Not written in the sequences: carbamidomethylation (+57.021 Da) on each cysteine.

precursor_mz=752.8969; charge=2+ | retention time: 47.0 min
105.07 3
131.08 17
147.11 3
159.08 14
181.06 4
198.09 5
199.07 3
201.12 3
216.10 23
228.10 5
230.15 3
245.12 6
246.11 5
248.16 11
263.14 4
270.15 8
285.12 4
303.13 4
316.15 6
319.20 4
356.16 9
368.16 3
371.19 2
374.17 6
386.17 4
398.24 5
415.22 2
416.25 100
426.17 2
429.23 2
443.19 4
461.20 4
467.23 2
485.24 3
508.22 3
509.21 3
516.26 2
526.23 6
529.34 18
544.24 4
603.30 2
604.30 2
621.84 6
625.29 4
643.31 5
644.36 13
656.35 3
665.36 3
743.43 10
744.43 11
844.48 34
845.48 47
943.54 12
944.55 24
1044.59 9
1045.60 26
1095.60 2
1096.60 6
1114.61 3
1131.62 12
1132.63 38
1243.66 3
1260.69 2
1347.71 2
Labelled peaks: 131.08 a2, 147.11 y1, 159.08 b2, 198.09 int. SQ-H2O, 201.12 int. TV, 216.10 int. SQ, 228.10 b3-H2O, 230.15 y2-H2O, 246.11 b3, 248.16 y2, 270.15 int. PAT, 285.12 int. SQS-H2O, 303.13 int. SQS, 316.15 int. TVD, 319.20 y3, 356.16 b4-H2O, 374.17 b4, 398.24 y4-H2O, 415.22 int. VTVD, 416.25 y4, 429.23 int. TVDI, 443.19 b5-H2O, 461.20 b5, 529.34 y5, 544.24 b6-H2O, 643.31 b7-H2O, 644.36 y6, 743.43 y7, 844.48 y8, 943.54 y9, 1044.59 y10, 1131.62 y11
Hits: {"SASQSTVTVDIPATK": 0.99}
Modifications: none; Share of listed intensity explained: 61%; Bonds covered: 13 of 14; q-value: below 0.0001; Measured neutral mass: 1503.779 Da

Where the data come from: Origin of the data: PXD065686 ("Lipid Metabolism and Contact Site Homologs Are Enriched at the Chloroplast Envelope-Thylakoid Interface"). Taxon: Lathyrus oleraceus. Sample details: material: chloroplast membrane fraction; extract: sucrose gradient membrane fraction, in-gel tryptic digest. Protease used: trypsin. Source instrument: Orbitrap Eclipse.